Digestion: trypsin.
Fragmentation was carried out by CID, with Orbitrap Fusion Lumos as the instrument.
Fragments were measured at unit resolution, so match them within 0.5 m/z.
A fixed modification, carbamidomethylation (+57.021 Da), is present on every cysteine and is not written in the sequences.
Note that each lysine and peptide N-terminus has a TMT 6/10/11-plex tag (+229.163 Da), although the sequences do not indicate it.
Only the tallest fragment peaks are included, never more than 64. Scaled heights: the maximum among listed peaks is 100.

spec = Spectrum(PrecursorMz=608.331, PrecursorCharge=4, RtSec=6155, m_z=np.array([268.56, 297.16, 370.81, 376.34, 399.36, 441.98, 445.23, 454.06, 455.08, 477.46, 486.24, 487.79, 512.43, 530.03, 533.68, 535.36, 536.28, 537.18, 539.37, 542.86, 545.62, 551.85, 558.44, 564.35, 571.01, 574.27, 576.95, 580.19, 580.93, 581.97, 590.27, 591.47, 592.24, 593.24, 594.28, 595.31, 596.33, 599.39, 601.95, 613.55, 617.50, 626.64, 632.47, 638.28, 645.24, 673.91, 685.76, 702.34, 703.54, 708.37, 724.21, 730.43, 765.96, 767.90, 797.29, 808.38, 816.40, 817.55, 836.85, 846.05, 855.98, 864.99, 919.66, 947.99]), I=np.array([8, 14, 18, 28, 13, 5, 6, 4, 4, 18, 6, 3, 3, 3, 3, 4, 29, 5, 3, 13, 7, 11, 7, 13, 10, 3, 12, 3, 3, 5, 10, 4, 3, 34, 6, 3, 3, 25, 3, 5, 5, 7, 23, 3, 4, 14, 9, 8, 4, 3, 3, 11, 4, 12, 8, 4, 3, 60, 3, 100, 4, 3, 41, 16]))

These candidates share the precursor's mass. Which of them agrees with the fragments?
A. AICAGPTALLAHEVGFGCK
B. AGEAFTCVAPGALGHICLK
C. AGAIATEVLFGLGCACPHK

Candidate A.

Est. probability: 0.99
Matched peaks:
mz,ion
376.34,y1
536.28,y2
268.56,y2++
593.24,y3
297.16,y3++
370.81,y4++
797.29,y5
399.36,y5++
673.91,y10++
730.43,y11++
765.96,y12++
816.40,y13++
864.99,y14++
576.95,y14+++
574.27,b3
645.24,b4
702.34,b5
542.86,b9++
599.39,b10++
767.90,b13++
817.55,b14++
846.05,b15++
919.66,b16++
947.99,b17++
537.18,y2 isotope
594.28,y3 isotope